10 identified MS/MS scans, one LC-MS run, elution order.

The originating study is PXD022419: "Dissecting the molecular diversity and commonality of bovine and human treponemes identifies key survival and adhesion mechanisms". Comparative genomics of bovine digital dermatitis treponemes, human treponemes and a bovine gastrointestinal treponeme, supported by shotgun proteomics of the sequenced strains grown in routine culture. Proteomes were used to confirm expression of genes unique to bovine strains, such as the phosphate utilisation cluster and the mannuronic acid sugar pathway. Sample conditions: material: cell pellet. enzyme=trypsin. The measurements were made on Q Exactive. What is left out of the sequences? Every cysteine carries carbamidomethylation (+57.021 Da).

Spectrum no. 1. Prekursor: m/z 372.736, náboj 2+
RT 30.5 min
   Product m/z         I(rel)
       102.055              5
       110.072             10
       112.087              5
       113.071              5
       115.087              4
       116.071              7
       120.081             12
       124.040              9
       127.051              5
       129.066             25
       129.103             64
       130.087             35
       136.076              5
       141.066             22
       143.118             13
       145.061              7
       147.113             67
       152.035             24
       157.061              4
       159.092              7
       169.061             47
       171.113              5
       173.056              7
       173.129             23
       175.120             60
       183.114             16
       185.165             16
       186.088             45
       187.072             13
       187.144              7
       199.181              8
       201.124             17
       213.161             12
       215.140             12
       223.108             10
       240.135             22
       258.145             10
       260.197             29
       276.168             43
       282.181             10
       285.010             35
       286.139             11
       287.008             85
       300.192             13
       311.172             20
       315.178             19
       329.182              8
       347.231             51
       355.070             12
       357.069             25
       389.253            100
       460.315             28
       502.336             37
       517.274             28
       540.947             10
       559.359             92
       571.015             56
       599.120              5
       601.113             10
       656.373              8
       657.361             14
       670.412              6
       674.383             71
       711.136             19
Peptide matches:
* GQVISLK (fairly confident, 95%)
Monoisotopic mass: 743.4541 Da
Explained intensity: 26%
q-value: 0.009
Precursor neutral mass: 743.457 Da
Annotation: 129.103 y1-H2O+ | 130.087 y1-NH3+ | 147.113 y1+ | 169.061 b2-NH3+ | 186.088 b2+ | 260.197 y2+ | 282.181 int VIS-H2O | 300.192 int VIS | 347.231 y3+ | 460.315 y4+ | 670.412 y6-NH3+

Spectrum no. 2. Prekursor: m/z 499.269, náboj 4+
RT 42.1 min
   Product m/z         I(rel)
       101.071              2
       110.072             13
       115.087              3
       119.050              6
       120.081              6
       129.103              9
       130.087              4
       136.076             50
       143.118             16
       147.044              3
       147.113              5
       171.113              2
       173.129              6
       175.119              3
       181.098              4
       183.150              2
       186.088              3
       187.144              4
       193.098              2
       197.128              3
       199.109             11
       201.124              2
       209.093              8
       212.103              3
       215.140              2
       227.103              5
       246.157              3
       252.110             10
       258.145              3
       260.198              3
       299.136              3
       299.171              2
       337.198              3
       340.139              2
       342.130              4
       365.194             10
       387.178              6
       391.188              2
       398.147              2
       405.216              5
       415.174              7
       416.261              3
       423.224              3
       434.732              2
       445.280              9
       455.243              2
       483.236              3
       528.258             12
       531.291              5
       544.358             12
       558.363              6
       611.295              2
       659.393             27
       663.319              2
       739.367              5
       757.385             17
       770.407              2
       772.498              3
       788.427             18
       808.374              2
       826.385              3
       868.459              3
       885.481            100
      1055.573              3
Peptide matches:
* YGGHLPNSIGIPEDQLRK (confident, 98%)
Monoisotopic mass: 1993.0381 Da
Explained intensity: 69%
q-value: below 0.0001
Precursor neutral mass: 1993.047 Da
Annotation: 101.071 imm. Q | 110.072 imm. H | 129.103 y1-H2O+ | 130.087 y1-NH3+ | 136.076 imm. Y | 143.118 int IG-CO | 147.113 y1+ | 171.113 int IG | 173.129 int SI-CO | 193.098 a2+ | 199.109 int PE-CO | 201.124 int SI | 209.093 int PE-H2O | 212.103 int PN | 227.103 int PE | 252.110 int GGH | 258.145 int SIG | 299.136 int PNS | 342.130 int PED | 365.194 int GGHL | 387.178 a4+ | 415.174 b4+ | 434.732 y7-NH3++ | 528.258 b5+ | 544.358 y4+ | 788.427 y6+ | 808.374 b8-H2O+ | 826.385 b8+ | 868.459 y7-NH3+ | 885.481 y7+

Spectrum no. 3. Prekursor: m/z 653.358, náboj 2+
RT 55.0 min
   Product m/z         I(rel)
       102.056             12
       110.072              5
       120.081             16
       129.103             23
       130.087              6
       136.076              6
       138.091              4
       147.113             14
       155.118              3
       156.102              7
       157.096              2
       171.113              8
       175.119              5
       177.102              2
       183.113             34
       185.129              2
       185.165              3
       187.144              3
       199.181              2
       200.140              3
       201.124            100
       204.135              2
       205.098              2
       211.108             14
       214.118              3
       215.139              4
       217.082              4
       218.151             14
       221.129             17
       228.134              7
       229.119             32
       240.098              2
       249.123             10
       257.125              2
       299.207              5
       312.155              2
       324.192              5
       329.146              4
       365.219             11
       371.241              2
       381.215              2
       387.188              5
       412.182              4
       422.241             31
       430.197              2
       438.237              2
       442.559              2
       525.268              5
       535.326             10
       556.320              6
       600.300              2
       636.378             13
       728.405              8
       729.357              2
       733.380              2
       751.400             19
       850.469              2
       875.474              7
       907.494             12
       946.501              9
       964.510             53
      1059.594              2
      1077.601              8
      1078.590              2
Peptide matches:
* EVIGGVDTLGFAK (confident, 99%)
Monoisotopic mass: 1304.6976 Da
Explained intensity: 75%
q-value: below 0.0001
Precursor neutral mass: 1304.701 Da
Annotation: 102.056 a1+ | 120.081 imm. F | 129.103 y1-H2O+ | 130.087 y1-NH3+ | 147.113 y1+ | 157.096 int GV | 171.113 int IG | 177.102 int GF-CO | 187.144 int TL-CO | 200.140 y2-H2O+ | 201.124 a2+ | 205.098 int GF | 211.108 b2-H2O+ | 214.118 int GGV | 215.139 int TL | 217.082 int DT | 218.151 y2+ | 228.134 int IGG | 229.119 b2+ | 324.192 b3-H2O+ | 329.146 int GGVD | 365.219 y3+ | 381.215 b4-H2O+ | 387.188 int DTLG | 422.241 y4+ | 438.237 b5-H2O+ | 535.326 y5+ | 636.378 y6+ | 751.400 y7+ | 850.469 y8+ | 907.494 y9+ | 946.501 y10-H2O+ | 964.510 y10+ | 1059.594 y11-H2O+ | 1077.601 y11+

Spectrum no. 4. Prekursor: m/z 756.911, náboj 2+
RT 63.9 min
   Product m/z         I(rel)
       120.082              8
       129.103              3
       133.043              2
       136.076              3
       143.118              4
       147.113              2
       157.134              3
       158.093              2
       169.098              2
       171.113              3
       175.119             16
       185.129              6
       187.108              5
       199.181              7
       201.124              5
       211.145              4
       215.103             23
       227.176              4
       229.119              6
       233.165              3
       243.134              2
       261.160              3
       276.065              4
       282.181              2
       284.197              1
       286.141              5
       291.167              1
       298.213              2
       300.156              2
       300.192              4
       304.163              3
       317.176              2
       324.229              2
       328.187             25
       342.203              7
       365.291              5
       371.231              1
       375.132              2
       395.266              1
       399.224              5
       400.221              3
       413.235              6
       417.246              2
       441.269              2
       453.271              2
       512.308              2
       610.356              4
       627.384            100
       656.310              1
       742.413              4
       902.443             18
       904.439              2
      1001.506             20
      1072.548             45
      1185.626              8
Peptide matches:
* VDLIAVCDPILER (confident, 99%)
Monoisotopic mass: 1511.8018 Da
Explained intensity: 86%
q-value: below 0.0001
Precursor neutral mass: 1511.807 Da
Annotation: 133.043 imm. C(cam) | 143.118 int AV-CO | 157.134 int IA-CO | 158.093 y1-NH3+ | 171.113 int AV | 175.119 y1+ | 185.129 int IA | 187.108 a2+ | 199.181 int LI-CO | 201.124 int DL-CO | 211.145 int PI | 215.103 b2+ | 227.176 int LI | 229.119 int DL | 243.134 int LE | 276.065 int CD | 284.197 int IAV | 298.213 int LIA | 300.192 a3+ | 304.163 y2+ | 324.229 int PIL | 328.187 b3+ | 342.203 int DLI | 375.132 int VCD | 400.221 y3-NH3+ | 417.246 y3+ | 441.269 b4+ | 453.271 int PILE | 512.308 b5+ | 610.356 y5-NH3+ | 627.384 y5+ | 742.413 y6+ | 902.443 y7+ | 1001.506 y8+ | 1072.548 y9+ | 1185.626 y10+

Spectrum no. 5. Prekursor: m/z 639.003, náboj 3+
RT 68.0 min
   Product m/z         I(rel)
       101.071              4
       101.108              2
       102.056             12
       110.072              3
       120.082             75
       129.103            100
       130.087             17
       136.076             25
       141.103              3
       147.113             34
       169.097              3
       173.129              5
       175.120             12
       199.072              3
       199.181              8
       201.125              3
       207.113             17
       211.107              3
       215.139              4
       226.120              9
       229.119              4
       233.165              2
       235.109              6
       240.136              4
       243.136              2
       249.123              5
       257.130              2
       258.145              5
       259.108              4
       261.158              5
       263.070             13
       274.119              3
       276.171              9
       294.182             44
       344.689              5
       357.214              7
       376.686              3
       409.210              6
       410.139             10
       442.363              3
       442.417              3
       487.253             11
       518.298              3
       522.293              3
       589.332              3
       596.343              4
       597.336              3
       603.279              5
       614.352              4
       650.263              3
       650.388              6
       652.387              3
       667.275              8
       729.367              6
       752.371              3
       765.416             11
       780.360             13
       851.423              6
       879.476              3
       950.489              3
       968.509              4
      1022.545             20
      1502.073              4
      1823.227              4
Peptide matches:
* M(ox)DFKELIGSLDKLDFK (confident, 99%)
Monoisotopic mass: 1913.9809 Da
Explained intensity: 70%
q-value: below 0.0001
Precursor neutral mass: 1913.987 Da
Annotation: 101.108 imm. K | 102.056 imm. E | 120.082 imm. F | 129.103 y1-H2O+ | 130.087 y1-NH3+ | 147.113 y1+ | 173.129 int SL-CO | 199.072 b2-CH4SO+ | 201.125 int SL | 215.139 int EL-CO | 229.119 int LD | 240.136 int KE-H2O | 243.136 int EL | 258.145 int KE | 263.070 b2+ | 276.171 y2-H2O+ | 294.182 y2+ | 357.214 int LDK | 409.210 y3+ | 410.139 b3+ | 518.298 int FKEL | 522.293 y4+ | 603.279 b5-CH4SO+ | 650.388 y5+ | 667.275 b5+ | 752.371 a6+ | 765.416 y6+ | 780.360 b6+ | 1022.545 y9+

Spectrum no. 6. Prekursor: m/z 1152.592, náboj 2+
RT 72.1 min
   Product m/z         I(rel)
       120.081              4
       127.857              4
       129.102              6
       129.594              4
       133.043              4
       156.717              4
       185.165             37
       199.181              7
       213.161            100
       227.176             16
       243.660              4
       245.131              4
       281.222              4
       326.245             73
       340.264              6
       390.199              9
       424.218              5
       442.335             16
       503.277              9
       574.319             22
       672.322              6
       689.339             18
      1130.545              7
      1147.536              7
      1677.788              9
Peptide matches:
* VIILMGSGADTVEETVDALNEK (fairly confident, 90%)
Monoisotopic mass: 2303.1566 Da
Explained intensity: 84%
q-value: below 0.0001
Precursor neutral mass: 2303.169 Da
Annotation: 129.102 y1-H2O+ | 185.165 a2+ | 199.181 int II-CO | 213.161 b2+ | 227.176 int II | 245.131 int LM | 326.245 b3+ | 390.199 y3+ | 503.277 y4+ | 574.319 y5+ | 672.322 y6-NH3+ | 689.339 y6+ | 1147.536 y10+ | 1677.788 y16+

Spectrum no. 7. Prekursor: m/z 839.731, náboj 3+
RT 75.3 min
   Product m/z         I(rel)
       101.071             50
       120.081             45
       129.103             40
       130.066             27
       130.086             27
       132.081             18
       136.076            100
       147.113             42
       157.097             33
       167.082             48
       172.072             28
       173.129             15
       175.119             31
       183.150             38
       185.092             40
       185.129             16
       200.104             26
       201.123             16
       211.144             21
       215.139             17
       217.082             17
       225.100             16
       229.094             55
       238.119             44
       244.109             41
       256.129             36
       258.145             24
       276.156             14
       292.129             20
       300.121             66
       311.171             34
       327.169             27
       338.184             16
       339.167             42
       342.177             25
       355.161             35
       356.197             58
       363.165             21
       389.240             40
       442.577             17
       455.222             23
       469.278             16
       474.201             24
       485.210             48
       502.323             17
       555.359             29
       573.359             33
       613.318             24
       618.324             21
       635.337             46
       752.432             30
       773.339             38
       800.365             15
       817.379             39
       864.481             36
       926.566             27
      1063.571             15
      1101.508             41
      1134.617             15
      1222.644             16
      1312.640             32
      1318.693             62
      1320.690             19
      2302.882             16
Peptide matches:
* GWTPEQICAYPITNLCYAFGR (fairly confident, 90%)
Monoisotopic mass: 2516.1617 Da
Explained intensity: 18%
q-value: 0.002
Precursor neutral mass: 2516.171 Da
Annotation: 101.071 imm. Q | 120.081 imm. F | 136.076 imm. Y | 175.119 y1+ | 244.109 b2+ | 613.318 y5+ | 773.339 y6+ | 1101.508 y9+
Probably co-isolated: QNILTTVTDTLPSAAQYQAILEK, charge 3, m/z 840.12; its peaks: 147.113 y1+ | 276.156 y2+ | 389.240 y3+ | 469.278 b4+ | 502.323 y4+ | 573.359 y5+ | 864.481 y7+ | 1134.617 y10+ | 1318.693 y12+

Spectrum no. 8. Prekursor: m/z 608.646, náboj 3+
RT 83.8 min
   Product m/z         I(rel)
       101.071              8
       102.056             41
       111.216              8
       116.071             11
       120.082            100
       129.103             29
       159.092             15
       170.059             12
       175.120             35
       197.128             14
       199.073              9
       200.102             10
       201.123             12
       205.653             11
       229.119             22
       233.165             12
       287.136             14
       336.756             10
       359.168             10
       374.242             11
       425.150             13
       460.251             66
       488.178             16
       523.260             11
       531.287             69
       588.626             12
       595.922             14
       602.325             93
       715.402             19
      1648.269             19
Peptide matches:
* ENFDLFITELAAGVER (fairly confident, 90%)
Monoisotopic mass: 1822.9101 Da
Explained intensity: 70%
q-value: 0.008
Precursor neutral mass: 1822.916 Da
Annotation: 102.056 a1+ | 120.082 imm. F | 175.120 y1+ | 200.102 int AAG | 201.123 int DL-CO | 229.119 int DL | 287.136 y2-NH3+ | 374.242 int LFI | 460.251 y4+ | 488.178 b4-H2O+ | 531.287 y5+ | 602.325 y6+ | 715.402 y7+

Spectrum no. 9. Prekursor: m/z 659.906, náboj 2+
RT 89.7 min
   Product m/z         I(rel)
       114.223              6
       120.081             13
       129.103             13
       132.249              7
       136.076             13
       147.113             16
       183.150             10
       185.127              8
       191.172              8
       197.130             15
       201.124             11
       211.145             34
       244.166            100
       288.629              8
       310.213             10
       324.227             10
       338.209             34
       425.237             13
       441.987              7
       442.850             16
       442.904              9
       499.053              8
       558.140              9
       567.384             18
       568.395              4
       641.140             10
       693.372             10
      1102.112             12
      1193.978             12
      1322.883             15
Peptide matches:
* (pyro)-QLLSDIVPLIPK (fairly confident, 90%)
Monoisotopic mass: 1317.7908 Da
Explained intensity: 62%
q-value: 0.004
Precursor neutral mass: 1317.797 Da
Annotation: 129.103 y1-H2O+ | 147.113 y1+ | 183.150 int PL-CO | 197.130 a2+ | 201.124 int LS | 211.145 int PL | 244.166 y2+ | 310.213 a3+ | 324.227 int PLI | 338.209 b3+ | 425.237 b4+ | 567.384 y5+

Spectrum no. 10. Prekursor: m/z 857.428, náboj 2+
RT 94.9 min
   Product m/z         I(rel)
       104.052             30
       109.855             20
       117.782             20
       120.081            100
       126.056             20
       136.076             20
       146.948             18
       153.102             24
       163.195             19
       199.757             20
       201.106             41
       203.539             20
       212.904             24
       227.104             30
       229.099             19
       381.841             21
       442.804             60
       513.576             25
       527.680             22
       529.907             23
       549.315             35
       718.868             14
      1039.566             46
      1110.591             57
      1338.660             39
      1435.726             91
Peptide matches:
* MFPPMAYVLDLFNR (fairly confident, 90%)
Monoisotopic mass: 1712.8419 Da
Explained intensity: 51%
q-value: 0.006
Precursor neutral mass: 1712.841 Da
Annotation: 104.052 imm. M | 120.081 imm. F | 136.076 imm. Y | 201.106 int PM-CO | 229.099 int PM | 549.315 y4+ | 1039.566 y8+ | 1110.591 y9+ | 1435.726 y12+